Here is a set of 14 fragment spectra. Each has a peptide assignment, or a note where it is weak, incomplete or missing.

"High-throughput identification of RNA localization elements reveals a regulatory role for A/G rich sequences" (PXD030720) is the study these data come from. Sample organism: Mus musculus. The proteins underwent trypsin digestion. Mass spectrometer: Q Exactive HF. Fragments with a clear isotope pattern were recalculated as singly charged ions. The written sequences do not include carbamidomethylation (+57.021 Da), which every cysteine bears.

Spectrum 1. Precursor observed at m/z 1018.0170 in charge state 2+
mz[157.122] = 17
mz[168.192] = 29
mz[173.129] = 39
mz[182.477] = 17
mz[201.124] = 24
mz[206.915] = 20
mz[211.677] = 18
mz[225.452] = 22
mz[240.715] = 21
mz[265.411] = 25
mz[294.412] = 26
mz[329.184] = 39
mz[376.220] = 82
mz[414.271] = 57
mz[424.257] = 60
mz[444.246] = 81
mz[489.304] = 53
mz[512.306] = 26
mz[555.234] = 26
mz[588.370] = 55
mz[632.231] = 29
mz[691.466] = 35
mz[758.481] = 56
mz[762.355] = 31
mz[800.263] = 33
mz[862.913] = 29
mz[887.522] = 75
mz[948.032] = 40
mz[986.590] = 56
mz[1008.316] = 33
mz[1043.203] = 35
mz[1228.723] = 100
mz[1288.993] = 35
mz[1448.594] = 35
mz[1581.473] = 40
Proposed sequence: no peptide assigned
Precursor neutral mass: 2034.019 Da

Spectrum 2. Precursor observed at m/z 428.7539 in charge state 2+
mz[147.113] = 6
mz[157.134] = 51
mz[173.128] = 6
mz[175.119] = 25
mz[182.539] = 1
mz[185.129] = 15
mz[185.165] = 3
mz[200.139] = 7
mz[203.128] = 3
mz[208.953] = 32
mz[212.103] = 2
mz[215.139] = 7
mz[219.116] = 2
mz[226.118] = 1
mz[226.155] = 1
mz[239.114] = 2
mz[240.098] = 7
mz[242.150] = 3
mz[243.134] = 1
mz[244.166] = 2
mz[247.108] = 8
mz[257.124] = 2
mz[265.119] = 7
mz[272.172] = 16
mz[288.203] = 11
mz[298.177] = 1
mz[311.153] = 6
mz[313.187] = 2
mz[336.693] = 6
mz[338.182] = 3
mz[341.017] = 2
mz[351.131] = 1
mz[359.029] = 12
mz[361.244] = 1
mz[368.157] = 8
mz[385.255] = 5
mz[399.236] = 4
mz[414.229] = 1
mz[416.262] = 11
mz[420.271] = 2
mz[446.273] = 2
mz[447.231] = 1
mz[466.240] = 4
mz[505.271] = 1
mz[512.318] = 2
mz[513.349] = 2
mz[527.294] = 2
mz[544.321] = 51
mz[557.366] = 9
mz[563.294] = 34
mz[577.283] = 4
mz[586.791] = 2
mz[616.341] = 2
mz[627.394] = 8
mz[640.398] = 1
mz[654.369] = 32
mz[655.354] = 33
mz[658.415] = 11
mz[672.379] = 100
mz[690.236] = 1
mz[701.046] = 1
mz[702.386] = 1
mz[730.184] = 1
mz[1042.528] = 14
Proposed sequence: ALQQQLR - likely
Precursor neutral mass: 855.493 Da
Ion assignments: 157.134 a2, 175.119 y1, 185.129 b2, 242.150 internal LQ, 257.124 internal QQ, 288.203 y2, 313.187 b3, 336.693 y5^2, 399.236 y3-NH3, 416.262 y3, 527.294 y4-NH3, 544.321 y4, 655.354 y5-NH3, 672.379 y5

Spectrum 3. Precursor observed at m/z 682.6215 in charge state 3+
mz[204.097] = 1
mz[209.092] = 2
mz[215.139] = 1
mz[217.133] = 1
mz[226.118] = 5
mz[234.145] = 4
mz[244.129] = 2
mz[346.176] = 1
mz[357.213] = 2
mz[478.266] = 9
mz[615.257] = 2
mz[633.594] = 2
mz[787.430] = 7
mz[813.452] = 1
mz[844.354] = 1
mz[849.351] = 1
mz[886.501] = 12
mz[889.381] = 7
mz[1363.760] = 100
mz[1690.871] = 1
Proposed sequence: no reliable match
Precursor neutral mass: 2044.843 Da

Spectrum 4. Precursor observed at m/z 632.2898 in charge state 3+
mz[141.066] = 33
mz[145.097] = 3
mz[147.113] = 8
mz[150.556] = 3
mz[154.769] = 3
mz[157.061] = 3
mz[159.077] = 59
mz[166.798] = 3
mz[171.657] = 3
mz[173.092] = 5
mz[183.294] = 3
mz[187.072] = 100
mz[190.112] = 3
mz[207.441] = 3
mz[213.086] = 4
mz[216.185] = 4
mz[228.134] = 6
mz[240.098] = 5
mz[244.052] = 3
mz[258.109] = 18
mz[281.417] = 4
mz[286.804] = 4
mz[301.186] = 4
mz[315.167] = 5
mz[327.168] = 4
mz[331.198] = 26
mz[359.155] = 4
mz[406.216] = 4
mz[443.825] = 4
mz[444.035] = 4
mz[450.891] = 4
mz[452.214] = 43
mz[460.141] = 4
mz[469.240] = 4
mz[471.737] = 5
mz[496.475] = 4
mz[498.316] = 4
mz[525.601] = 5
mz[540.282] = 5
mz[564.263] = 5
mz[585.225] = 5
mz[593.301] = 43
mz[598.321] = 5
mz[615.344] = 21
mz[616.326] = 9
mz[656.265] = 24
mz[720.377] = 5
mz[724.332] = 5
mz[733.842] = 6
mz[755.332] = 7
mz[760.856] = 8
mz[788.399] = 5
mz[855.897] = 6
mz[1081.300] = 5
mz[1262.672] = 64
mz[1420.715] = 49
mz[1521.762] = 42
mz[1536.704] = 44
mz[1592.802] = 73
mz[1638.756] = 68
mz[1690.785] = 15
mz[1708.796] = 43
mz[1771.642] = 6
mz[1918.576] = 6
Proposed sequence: no confident match
Precursor neutral mass: 1893.848 Da

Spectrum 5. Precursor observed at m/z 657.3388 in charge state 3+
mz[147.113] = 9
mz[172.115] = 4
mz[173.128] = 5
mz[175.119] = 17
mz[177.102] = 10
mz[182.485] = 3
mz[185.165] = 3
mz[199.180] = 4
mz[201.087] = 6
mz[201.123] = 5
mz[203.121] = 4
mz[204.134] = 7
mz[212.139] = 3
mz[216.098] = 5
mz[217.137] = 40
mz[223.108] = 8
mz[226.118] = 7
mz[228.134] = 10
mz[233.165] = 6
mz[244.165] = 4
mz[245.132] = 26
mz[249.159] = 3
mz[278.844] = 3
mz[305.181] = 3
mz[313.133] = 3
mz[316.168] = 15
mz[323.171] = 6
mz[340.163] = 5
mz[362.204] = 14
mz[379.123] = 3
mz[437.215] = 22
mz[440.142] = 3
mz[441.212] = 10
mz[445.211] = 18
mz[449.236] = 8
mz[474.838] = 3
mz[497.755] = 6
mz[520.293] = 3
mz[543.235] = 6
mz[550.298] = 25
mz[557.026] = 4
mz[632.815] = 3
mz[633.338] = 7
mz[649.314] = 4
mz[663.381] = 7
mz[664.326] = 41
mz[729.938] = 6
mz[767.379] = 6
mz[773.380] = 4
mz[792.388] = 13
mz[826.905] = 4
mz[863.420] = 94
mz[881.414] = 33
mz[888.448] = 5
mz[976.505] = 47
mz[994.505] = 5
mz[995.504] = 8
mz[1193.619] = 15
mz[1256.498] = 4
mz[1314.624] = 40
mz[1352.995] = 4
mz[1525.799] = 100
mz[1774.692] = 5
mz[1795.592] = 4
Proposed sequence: none found
Precursor neutral mass: 1968.995 Da

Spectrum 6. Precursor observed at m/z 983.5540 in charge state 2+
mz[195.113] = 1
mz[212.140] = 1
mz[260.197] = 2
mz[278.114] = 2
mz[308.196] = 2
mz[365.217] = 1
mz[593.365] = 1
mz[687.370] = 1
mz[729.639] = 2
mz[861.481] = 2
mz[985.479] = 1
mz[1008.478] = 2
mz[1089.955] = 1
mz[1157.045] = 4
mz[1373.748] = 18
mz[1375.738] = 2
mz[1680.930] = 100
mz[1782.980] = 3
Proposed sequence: TLGAGAFGKVVEATAYGLIK - possible
Precursor neutral mass: 1965.093 Da
Ion assignments: 260.197 y2, 593.365 y5, 687.370 b15^2, 1373.748 b15

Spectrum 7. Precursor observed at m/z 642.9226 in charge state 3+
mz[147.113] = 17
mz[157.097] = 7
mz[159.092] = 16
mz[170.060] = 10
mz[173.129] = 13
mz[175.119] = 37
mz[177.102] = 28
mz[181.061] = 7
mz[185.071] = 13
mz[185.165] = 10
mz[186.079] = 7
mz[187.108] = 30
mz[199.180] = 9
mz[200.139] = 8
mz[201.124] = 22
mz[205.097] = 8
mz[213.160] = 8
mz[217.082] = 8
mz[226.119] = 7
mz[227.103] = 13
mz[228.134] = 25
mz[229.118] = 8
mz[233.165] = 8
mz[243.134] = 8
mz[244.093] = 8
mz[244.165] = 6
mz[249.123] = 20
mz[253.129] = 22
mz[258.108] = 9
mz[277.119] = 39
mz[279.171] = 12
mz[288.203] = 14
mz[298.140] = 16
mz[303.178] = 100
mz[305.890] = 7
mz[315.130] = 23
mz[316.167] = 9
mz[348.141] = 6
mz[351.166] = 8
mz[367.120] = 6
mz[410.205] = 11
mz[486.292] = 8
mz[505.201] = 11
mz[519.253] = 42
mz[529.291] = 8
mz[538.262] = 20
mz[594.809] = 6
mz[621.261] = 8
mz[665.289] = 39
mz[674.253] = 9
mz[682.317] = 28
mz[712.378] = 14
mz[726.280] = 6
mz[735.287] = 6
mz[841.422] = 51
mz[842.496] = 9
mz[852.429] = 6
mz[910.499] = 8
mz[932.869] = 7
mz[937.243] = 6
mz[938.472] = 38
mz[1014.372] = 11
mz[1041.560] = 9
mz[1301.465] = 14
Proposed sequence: not identified
Precursor neutral mass: 1925.746 Da

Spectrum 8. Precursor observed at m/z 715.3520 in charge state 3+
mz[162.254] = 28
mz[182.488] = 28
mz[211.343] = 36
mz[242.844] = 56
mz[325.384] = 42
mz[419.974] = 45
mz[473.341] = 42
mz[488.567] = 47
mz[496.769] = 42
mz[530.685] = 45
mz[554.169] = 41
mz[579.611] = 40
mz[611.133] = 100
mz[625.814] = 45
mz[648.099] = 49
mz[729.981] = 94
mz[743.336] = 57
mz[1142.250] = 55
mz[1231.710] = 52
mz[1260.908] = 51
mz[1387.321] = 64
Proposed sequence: unknown
Precursor neutral mass: 2143.034 Da

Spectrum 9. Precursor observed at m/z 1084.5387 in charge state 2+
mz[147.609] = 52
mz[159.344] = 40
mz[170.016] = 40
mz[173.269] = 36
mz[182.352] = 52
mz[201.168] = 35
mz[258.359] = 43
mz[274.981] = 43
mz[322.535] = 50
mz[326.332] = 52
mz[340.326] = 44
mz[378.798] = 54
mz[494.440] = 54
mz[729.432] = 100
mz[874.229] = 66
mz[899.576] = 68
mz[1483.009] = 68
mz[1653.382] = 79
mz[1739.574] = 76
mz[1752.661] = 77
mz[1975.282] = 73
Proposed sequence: DPVATQTEM(+15.99)YSSLAWIAIR - possible
Precursor neutral mass: 2167.063 Da
Ion assignments: 729.432 y6

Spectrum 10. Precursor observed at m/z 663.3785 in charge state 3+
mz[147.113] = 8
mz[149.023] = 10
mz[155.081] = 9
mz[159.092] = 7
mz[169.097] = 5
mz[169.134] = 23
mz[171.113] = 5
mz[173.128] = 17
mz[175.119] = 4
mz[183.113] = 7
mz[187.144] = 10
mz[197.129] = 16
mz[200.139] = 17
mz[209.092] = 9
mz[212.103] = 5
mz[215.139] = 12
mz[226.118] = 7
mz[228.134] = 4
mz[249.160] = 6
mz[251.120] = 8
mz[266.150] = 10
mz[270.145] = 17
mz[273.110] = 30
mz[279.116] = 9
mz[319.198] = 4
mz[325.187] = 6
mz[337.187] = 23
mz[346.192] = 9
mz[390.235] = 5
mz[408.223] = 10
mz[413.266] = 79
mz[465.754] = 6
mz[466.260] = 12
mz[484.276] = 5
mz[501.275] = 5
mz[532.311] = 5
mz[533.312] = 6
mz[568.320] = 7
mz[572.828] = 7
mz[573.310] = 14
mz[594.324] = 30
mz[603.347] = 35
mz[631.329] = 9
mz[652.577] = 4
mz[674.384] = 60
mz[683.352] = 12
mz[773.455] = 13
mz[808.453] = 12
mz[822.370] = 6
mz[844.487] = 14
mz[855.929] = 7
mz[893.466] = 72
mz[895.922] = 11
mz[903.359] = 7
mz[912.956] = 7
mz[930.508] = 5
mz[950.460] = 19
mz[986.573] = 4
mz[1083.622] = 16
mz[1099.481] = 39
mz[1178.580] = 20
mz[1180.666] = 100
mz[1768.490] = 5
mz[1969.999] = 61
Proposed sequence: no peptide assigned
Precursor neutral mass: 1987.114 Da

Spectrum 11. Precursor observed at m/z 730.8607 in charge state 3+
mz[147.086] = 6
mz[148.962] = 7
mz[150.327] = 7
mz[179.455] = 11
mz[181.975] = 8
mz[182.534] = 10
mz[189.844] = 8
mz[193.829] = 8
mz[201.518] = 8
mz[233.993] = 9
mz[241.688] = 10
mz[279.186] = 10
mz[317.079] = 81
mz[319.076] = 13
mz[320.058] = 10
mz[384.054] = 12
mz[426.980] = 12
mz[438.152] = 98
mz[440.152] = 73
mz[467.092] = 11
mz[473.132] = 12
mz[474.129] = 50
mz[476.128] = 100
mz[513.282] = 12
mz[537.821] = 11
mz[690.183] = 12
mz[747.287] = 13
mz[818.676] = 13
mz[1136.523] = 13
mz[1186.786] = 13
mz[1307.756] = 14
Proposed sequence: none found
Precursor neutral mass: 2189.560 Da

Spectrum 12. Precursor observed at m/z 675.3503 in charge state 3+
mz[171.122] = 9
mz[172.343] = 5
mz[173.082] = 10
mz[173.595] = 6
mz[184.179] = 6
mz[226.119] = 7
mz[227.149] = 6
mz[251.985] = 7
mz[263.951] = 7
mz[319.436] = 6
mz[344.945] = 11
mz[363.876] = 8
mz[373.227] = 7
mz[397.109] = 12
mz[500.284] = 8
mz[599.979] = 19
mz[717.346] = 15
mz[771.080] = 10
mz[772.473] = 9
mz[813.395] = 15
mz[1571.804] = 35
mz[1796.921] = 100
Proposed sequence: unassigned
Precursor neutral mass: 2023.029 Da

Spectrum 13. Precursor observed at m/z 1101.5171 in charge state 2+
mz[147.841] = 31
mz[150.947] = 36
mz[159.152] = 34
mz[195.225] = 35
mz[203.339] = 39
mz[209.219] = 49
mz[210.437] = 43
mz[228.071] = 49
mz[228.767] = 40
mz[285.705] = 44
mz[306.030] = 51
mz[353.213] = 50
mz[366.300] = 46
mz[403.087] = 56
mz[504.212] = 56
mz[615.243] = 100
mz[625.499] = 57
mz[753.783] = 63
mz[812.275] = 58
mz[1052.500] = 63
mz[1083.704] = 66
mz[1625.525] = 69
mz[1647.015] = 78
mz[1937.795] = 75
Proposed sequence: no reliable match
Precursor neutral mass: 2201.020 Da

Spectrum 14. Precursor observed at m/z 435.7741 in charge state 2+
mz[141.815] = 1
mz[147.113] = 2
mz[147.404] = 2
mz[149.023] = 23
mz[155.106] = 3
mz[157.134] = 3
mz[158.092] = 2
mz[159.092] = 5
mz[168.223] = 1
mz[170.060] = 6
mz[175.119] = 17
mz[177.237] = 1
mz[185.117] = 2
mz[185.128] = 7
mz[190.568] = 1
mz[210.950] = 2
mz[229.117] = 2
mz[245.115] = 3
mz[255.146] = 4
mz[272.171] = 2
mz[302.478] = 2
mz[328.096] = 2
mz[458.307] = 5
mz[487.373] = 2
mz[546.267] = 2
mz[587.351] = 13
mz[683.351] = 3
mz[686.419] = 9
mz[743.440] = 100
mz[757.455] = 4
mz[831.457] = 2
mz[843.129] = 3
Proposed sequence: no confident match
Precursor neutral mass: 869.534 Da